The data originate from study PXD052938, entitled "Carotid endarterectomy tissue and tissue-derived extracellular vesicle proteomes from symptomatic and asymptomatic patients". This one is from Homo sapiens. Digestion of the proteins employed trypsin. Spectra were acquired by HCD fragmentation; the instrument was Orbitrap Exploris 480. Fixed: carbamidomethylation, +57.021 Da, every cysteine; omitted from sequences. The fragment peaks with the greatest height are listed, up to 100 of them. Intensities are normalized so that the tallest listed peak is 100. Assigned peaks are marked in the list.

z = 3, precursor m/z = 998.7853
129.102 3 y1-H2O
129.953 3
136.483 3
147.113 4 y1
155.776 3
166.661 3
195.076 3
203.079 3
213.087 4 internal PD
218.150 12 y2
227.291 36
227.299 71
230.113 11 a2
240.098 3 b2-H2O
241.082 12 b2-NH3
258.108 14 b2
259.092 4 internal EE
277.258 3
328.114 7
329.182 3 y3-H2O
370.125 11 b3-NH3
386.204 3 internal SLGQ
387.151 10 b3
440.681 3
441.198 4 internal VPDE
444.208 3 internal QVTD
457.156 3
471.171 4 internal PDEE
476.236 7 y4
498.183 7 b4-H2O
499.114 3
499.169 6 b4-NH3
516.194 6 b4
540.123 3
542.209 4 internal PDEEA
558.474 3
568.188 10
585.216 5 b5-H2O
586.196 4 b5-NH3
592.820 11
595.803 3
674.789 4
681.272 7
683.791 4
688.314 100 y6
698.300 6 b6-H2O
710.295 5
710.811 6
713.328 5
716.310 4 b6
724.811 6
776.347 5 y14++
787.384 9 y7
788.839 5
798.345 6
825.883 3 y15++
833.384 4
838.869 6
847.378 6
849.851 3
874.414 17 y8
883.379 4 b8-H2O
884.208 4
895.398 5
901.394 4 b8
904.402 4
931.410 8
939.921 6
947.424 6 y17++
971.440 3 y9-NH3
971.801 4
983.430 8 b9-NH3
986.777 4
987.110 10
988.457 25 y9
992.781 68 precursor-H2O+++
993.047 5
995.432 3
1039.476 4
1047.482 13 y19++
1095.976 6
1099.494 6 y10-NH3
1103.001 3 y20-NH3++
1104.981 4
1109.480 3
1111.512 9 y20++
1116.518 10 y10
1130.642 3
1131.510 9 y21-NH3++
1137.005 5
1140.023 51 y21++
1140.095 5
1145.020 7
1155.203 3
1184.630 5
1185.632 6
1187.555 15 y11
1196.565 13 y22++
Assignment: QEEESLGQVTDQVEVNAQNSVPDEEAK with a sodium ion in place of a proton (+21.982 Da) (unlocalised) (90%)
Species: Homo sapiens